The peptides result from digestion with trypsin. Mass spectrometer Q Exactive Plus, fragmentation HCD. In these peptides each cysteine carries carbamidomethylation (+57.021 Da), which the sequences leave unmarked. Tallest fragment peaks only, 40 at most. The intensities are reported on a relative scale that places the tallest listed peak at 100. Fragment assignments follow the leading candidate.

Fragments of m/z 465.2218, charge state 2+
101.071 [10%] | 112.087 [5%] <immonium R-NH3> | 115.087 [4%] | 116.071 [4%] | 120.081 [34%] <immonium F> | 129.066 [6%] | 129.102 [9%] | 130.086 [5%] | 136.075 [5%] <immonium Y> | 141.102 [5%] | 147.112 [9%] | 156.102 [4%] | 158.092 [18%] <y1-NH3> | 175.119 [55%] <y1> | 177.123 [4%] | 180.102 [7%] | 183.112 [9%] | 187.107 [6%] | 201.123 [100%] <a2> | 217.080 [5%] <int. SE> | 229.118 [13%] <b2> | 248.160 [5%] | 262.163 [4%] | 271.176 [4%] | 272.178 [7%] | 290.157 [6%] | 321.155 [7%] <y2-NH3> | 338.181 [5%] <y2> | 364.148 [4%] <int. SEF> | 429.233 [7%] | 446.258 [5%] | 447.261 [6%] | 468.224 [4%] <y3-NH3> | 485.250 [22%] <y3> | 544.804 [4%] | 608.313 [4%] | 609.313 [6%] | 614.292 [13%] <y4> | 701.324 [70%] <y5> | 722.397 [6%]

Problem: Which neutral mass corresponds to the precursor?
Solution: 928.429 Da, from (m/z − 1.00728) × 2.

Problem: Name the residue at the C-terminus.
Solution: That is arginine (R).

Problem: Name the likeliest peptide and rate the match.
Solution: DLSEFYR
Reliability: 98%

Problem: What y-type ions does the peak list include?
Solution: y1, y2, y3, y4 and y5.